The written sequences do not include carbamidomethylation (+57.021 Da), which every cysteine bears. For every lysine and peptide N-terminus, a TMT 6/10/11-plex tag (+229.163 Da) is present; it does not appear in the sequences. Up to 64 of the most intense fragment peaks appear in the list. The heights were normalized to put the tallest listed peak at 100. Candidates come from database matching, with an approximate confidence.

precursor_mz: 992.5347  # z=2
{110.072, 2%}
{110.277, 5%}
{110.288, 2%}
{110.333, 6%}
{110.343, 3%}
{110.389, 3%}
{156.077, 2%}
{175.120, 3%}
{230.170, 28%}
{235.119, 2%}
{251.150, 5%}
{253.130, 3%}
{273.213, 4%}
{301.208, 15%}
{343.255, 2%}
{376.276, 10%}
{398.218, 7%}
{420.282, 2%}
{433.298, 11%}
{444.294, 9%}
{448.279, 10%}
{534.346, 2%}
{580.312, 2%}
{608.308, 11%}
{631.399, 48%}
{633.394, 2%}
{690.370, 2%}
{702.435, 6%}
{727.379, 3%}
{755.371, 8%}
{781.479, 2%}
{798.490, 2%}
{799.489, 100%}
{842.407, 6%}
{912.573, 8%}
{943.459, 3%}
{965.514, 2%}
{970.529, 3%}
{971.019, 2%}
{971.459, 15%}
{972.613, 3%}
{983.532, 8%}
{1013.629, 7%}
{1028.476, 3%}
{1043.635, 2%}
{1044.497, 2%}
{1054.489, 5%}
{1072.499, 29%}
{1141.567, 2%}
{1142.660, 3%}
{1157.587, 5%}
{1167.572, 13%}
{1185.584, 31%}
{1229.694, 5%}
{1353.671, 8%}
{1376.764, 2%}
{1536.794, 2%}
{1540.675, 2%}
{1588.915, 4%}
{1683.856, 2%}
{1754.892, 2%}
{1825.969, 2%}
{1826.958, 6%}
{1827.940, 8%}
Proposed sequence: AFCFSETIPAPTGK
Probability: 99%
Molecular formula: C85[13C]8H144N18[15N]2O25S; Calculated mass: 1983.0541 Da; Precursor error: +0.4 ppm; Organism: Rattus norvegicus; Neutral mass: 1983.055 Da; Specificity: one end was not made by the enzyme; Order not shown by the fragments: none
Interpreted peaks: 376.276 is y1; 433.298 is y2; 534.346 is y3; 631.399 is y4; 702.435 is y5; 799.489 is y6; 912.573 is y7; 1013.629 is y8; 1142.660 is y9; 1229.694 is y10; 1376.764 is y11; 1536.794 is y12; 1683.856 is y13; 301.208 is b1; 448.279 is b2; 608.308 is b3; 755.371 is b4; 842.407 is b5; 971.459 is b6; 1072.499 is b7; 1185.584 is b8; 1353.671 is b10; 781.479 is y6-18; 1054.489 is b7-18; 1167.572 is b8-18; 273.213 is a1; 420.282 is a2; 580.312 is a3; 727.379 is a4; 943.459 is a6; 1044.497 is a7; 1157.587 is a8; 983.532 is parent-18^2+; 230.170 is tag ion

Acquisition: The sample was prepared from Rattus norvegicus. Digested with trypsin. For these measurements the instrument was Q Exactive HF and fragmentation was done by HCD.